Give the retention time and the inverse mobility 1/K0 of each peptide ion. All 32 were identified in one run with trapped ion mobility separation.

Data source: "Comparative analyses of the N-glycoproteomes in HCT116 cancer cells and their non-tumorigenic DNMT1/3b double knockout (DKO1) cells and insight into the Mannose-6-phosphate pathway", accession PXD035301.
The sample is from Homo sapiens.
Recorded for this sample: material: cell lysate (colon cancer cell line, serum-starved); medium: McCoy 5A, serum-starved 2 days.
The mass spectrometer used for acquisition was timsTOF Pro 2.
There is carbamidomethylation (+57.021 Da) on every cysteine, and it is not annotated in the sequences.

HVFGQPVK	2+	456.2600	8.5	0.834
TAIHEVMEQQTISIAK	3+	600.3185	25.5	0.875
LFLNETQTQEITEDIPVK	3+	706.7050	41.5	0.940
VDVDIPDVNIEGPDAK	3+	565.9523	36.8	0.833
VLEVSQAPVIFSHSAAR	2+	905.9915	30.8	1.188
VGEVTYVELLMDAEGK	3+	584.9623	48.4	0.873
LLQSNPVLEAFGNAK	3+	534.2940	39.2	0.845
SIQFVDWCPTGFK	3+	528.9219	41.8	0.793
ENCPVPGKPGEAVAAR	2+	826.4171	14.0	1.048
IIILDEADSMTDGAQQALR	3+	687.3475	42.0	0.973
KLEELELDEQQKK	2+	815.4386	15.0	1.118
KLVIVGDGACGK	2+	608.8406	14.8	0.950
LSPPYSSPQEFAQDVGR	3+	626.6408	33.3	0.891
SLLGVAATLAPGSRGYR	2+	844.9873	29.2	1.185
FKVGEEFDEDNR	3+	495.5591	20.3	0.794
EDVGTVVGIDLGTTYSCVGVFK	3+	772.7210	48.6	0.980
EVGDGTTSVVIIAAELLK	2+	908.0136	51.6	1.139
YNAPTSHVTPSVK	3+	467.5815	13.4	0.807
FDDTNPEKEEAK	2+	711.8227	9.6	0.991
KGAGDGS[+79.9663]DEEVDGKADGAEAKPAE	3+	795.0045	11.3	0.909
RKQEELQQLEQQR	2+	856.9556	11.3	1.059
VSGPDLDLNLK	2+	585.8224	30.7	0.914
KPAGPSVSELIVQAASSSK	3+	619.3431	31.8	0.907
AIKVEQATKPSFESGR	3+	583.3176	14.8	0.842
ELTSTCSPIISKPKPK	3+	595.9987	14.6	0.898
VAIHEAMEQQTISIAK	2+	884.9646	24.3	1.121
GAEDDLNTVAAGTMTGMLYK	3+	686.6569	41.1	0.977
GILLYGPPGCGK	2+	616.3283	28.9	0.942
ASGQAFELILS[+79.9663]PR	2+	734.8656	41.9	1.027
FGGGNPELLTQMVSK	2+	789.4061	35.4	1.057
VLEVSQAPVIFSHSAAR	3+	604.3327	30.8	0.931
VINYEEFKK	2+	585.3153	16.5	0.925